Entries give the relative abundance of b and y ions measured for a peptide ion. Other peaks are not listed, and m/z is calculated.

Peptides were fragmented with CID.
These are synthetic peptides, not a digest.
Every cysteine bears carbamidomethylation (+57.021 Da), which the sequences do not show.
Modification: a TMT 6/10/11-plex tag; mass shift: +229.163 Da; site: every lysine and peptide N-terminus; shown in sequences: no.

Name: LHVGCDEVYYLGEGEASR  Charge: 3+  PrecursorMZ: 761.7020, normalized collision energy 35
- 333.188 | 3 (y3)
- 343.254 | 10 (b1)
- 456.234 | 10 (b6(2+))
- 462.231 | 3 (y4)
- 519.252 | 13 (y5)
- 520.755 | 32 (b7(2+))
- 570.289 | 58 (b8(2+))
- 572.767 | 6 (y10(2+))
- 622.301 | 6 (y11(2+))
- 636.403 | 3 (b4)
- 648.295 | 13 (y6)
- 651.821 | 77 (b9(2+))
- 686.823 | 6 (y12(2+))
- 705.316 | 65 (y7)
- 733.353 | 81 (b10(2+))
- 744.336 | 100 (y13(2+))
- 789.895 | 42 (b11(2+))
- 796.434 | 10 (b5)
- 818.400 | 52 (y8)
- 852.862 | 3 (y15(2+))
- 882.927 | 35 (b13(2+))
- 902.396 | 6 (y16(2+))
- 911.461 | 16 (b6)
- 970.926 | 3 (y17(2+))
- 975.959 | 13 (b15(2+))
- 981.464 | 19 (y9)
- 1011.477 | 10 (b16(2+))
- 1054.993 | 19 (b17(2+))
- 1139.572 | 3 (b8)
- 1144.527 | 16 (y10)
- 1302.635 | 3 (b9)

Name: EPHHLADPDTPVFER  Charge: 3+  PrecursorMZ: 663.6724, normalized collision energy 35
- 297.166 | 1 (b3(2+))
- 304.162 | 1 (y2)
- 359.213 | 15 (b1)
- 365.695 | 35 (b4(2+))
- 422.237 | 26 (b5(2+))
- 451.230 | 1 (y3)
- 456.266 | 1 (b2)
- 457.756 | 16 (b6(2+))
- 480.743 | 2 (y8(2+))
- 515.269 | 100 (b7(2+))
- 538.256 | 1 (y9(2+))
- 550.298 | 2 (y4)
- 563.796 | 2 (b8(2+))
- 593.324 | 52 (b3)
- 621.309 | 19 (b9(2+))
- 630.317 | 2 (y11(2+))
- 647.351 | 6 (y5)
- 671.833 | 5 (b10(2+))
- 698.846 | 12 (y12(2+))
- 730.383 | 6 (b4)
- 748.399 | 22 (y6)
- 769.894 | 1 (b12(2+))
- 815.902 | 11 (y14(2+))
- 843.467 | 2 (b5)
- 863.426 | 3 (y7)
- 907.949 | 2 (b14(2+))
- 960.479 | 79 (y8)
- 1029.531 | 4 (b7)
- 1075.505 | 12 (y9)
- 1146.543 | 19 (y10)
- 1259.627 | 6 (y11)

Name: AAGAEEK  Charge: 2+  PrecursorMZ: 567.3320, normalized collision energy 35
- 301.207 | 53 (b1)
- 353.203 | 4 (y4(2+))
- 372.244 | 36 (b2)
- 376.276 | 74 (y1)
- 381.713 | 8 (y5(2+))
- 417.232 | 3 (y6(2+))
- 429.266 | 24 (b3)
- 500.303 | 35 (b4)
- 505.318 | 64 (y2)
- 629.346 | 50 (b5)
- 634.361 | 32 (y3)
- 705.398 | 20 (y4)
- 758.388 | 74 (b6)
- 762.419 | 75 (y5)
- 833.457 | 100 (y6)

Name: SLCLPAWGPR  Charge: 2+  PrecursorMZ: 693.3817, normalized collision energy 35
- 272.172 | 4 (y2)
- 317.202 | 43 (b1)
- 329.193 | 9 (y3)
- 342.185 | 2 (y6(2+))
- 398.727 | 3 (y7(2+))
- 430.286 | 32 (b2)
- 515.273 | 14 (y4)
- 535.284 | 1 (y9(2+))
- 586.310 | 7 (y5)
- 590.317 | 100 (b3)
- 683.362 | 88 (y6)
- 703.401 | 70 (b4)
- 796.446 | 45 (y7)
- 800.454 | 12 (b5)
- 871.491 | 82 (b6)
- 956.477 | 79 (y8)
- 1057.570 | 45 (b7)
- 1069.561 | 56 (y9)
- 1114.592 | 34 (b8)
- 1211.644 | 12 (b9)

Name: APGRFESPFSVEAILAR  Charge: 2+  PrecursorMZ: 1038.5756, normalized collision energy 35
- 301.207 | 8 (b1)
- 359.240 | 3 (y3)
- 398.260 | 1 (b2)
- 429.756 | 1 (y8(2+))
- 455.282 | 3 (b3)
- 472.324 | 5 (y4)
- 536.293 | 1 (b8(2+))
- 543.361 | 52 (y5)
- 551.816 | 1 (y10(2+))
- 595.332 | 3 (y11(2+))
- 609.827 | 1 (b9(2+))
- 611.383 | 12 (b4)
- 653.343 | 6 (b10(2+))
- 659.854 | 1 (y12(2+))
- 672.404 | 5 (y6)
- 702.877 | 8 (b11(2+))
- 733.388 | 1 (y13(2+))
- 758.451 | 12 (b5)
- 767.399 | 42 (b12(2+))
- 771.472 | 4 (y7)
- 802.917 | 100 (b13(2+))
- 811.438 | 7 (y14(2+))
- 839.949 | 3 (y15(2+))
- 858.504 | 13 (y8)
- 859.459 | 92 (b14(2+))
- 887.494 | 73 (b6)
- 888.476 | 81 (y16(2+))
- 916.001 | 54 (b15(2+))
- 951.520 | 46 (b16(2+))
- 974.526 | 27 (b7)
- 1071.578 | 2 (b8)
- 1102.625 | 26 (y10)
- 1189.658 | 88 (y11)
- 1218.647 | 5 (b9)
- 1305.679 | 6 (b10)
- 1318.700 | 10 (y12)
- 1404.747 | 8 (b11)
- 1465.769 | 37 (y13)
- 1533.790 | 55 (b12)
- 1604.827 | 8 (b13)
- 1621.870 | 2 (y14)
- 1717.911 | 13 (b14)
- 1775.944 | 4 (y16)
- 1830.995 | 9 (b15)
- 1902.032 | 37 (b16)

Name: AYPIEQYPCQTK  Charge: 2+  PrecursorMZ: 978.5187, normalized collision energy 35
- 301.207 | 10 (b1)
- 376.276 | 7 (y1)
- 464.271 | 50 (b2)
- 477.323 | 8 (y2)
- 561.323 | 4 (b3)
- 605.382 | 5 (y3)
- 674.407 | 15 (b4)
- 746.887 | 6 (y10(2+))
- 765.413 | 4 (y4)
- 803.450 | 28 (b5)
- 828.419 | 16 (y11(2+))
- 862.465 | 100 (y5)
- 931.509 | 32 (b6)
- 1025.529 | 33 (y6)
- 1094.572 | 45 (b7)
- 1153.587 | 20 (y7)
- 1282.630 | 16 (y8)
- 1351.655 | 2 (b9)
- 1395.714 | 4 (y9)
- 1479.714 | 5 (b10)
- 1492.767 | 82 (y10)
- 1580.762 | 7 (b11)
- 1655.830 | 14 (y11)

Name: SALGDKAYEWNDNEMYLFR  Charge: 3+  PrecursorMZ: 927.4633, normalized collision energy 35
- 317.202 | 6 (b1)
- 322.187 | 1 (y2)
- 388.239 | 7 (b2)
- 435.271 | 2 (y3)
- 486.734 | 1 (y7(2+))
- 501.323 | 7 (b3)
- 515.818 | 12 (b6(2+))
- 551.337 | 20 (b7(2+))
- 558.345 | 1 (b4)
- 598.335 | 6 (y4)
- 601.269 | 7 (y9(2+))
- 632.869 | 18 (b8(2+))
- 673.372 | 54 (b5)
- 694.309 | 2 (y10(2+))
- 697.390 | 41 (b9(2+))
- 729.375 | 18 (y5)
- 790.430 | 13 (b10(2+))
- 840.362 | 5 (y12(2+))
- 847.451 | 13 (b11(2+))
- 858.418 | 6 (y6)
- 875.880 | 4 (y13(2+))
- 904.965 | 100 (b12(2+))
- 961.986 | 11 (b13(2+))
- 972.461 | 46 (y7)
- 1026.507 | 25 (b14(2+))
- 1030.630 | 3 (b6)
- 1054.509 | 99 (y14(2+))
- 1087.488 | 9 (y8)
- 1092.028 | 15 (b15(2+))
- 1101.667 | 1 (b7)
- 1112.023 | 5 (y15(2+))
- 1140.533 | 14 (y16(2+))
- 1173.559 | 22 (b16(2+))
- 1197.075 | 13 (y17(2+))
- 1201.531 | 12 (y9)
- 1230.101 | 12 (b17(2+))
- 1232.594 | 9 (y18(2+))
- 1264.730 | 3 (b8)
- 1303.635 | 25 (b18(2+))
- 1387.610 | 24 (y10)
- 1393.773 | 2 (b9)
- 1516.653 | 5 (y11)
- 1579.852 | 2 (b10)
- 1679.716 | 4 (y12)
- 1693.895 | 1 (b11)
- 1750.753 | 2 (y13)

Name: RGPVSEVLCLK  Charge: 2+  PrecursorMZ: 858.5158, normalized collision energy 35
- 376.276 | 100 (y1)
- 386.271 | 39 (b1)
- 428.248 | 4 (b6(2+))
- 431.275 | 1 (y5(2+))
- 443.293 | 68 (b2)
- 477.782 | 8 (b7(2+))
- 489.360 | 33 (y2)
- 495.796 | 9 (y6(2+))
- 534.324 | 8 (b8(2+))
- 539.312 | 2 (y7(2+))
- 540.346 | 2 (b3)
- 588.847 | 2 (y8(2+))
- 614.339 | 13 (b9(2+))
- 637.373 | 85 (y9(2+))
- 639.414 | 13 (b4)
- 649.390 | 66 (y3)
- 670.882 | 5 (b10(2+))
- 726.446 | 12 (b5)
- 762.474 | 49 (y4)
- 861.543 | 8 (y5)
- 954.557 | 23 (b7)
- 990.586 | 10 (y6)
- 1067.641 | 33 (b8)
- 1077.618 | 33 (y7)
- 1227.672 | 9 (b9)
- 1273.739 | 29 (y9)
- 1330.760 | 97 (y10)
- 1340.756 | 44 (b10)